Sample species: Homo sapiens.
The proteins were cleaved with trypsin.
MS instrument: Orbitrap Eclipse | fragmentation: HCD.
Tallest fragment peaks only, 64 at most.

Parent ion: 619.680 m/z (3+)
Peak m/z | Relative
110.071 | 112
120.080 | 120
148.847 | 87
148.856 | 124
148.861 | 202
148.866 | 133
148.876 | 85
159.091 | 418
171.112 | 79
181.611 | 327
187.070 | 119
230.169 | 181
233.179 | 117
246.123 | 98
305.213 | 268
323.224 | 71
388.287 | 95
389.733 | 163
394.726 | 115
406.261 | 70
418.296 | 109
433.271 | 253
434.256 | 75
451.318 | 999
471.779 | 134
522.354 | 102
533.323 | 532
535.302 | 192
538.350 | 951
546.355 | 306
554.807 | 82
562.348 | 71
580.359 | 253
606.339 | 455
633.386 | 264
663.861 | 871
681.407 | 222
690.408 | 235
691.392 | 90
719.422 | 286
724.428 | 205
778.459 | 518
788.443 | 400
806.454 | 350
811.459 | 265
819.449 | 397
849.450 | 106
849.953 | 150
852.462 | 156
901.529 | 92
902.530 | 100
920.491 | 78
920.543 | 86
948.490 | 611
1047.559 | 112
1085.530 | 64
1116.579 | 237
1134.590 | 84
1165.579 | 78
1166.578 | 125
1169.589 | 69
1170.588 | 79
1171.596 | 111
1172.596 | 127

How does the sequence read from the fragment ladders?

Charge 3+ and m/z 619.680 put the neutral mass of the precursor at 1856.018 Da.

y series, reading in from the C-terminus, initial value water plus a proton (19.018):
y1 451.318: +432.300 = K(+304.21)
y2 580.359: +129.041 = E
y3 681.407: +101.048 = T
y4 778.459: +97.052 = P
The last y ion falls 1078.57 short of MH+, which corresponds to a gap, left open

b series, read from the N-terminus, starting from a proton (1.007):
b1 406.261: +405.254 = T with the terminal +304.21
b2 535.302: +129.041 = E
b3 606.339: +71.037 = A
b4 719.422: +113.083 = L/I
b5 806.454: +87.032 = S

From b 806.454, y 778.459 and the neutral mass: 273.12 = possibly C(+57.02) + L/I, or S + W (order not shown)

Sequence with mass gaps: (tmtpro)-TEALS(273.12 Da)PTEK(tmtpro). Read L as L or I.

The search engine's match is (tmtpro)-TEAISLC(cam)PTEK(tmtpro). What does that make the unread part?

273.12: LC(cam), 273.115 by calculation
Peptide mass: 1856.021 Da (calculated).

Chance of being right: 0.99
Interpreted peaks: 305.21: cleaved tag, 389.73: y4^2, 406.26: b1, 451.32: y1, 535.30: b2, 562.35: y2-18, 580.36: y2, 606.34: b3, 681.41: y3, 719.42: b4, 778.46: y4, 788.44: b5-18, 806.45: b5, 901.53: b6-18, 902.53: b6-18+i